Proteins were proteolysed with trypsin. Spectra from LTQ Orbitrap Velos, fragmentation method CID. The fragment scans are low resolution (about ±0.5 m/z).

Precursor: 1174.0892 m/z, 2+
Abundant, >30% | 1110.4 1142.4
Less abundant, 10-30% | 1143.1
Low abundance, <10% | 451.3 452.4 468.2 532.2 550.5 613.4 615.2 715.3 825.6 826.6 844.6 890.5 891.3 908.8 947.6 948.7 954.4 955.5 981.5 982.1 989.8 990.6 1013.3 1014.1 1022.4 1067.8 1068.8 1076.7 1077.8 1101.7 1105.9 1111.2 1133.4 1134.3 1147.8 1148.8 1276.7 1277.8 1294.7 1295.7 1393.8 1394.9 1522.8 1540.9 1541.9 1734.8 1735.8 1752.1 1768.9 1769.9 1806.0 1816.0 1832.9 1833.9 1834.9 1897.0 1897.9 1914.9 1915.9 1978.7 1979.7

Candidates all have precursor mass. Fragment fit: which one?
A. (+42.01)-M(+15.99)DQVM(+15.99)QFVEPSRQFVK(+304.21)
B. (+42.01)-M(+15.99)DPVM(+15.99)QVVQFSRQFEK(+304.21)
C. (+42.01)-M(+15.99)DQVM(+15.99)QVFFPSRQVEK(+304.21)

A
Match counts for b and y ions: 17 for A, 4 for B and 11 for C.

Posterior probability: 99%
Fragment ions: {"451.3": "y1", "452.4": "y1 13C", "532.2": "b4", "825.6": "y4", "954.4": "b7", "955.5": "b7 13C", "981.5": "y5", "1294.7": "y8", "1295.7": "y8 13C", "1393.8": "y9", "1394.9": "y9 13C", "1769.9": "a14", "1914.9": "y13", "1915.9": "y13 13C"}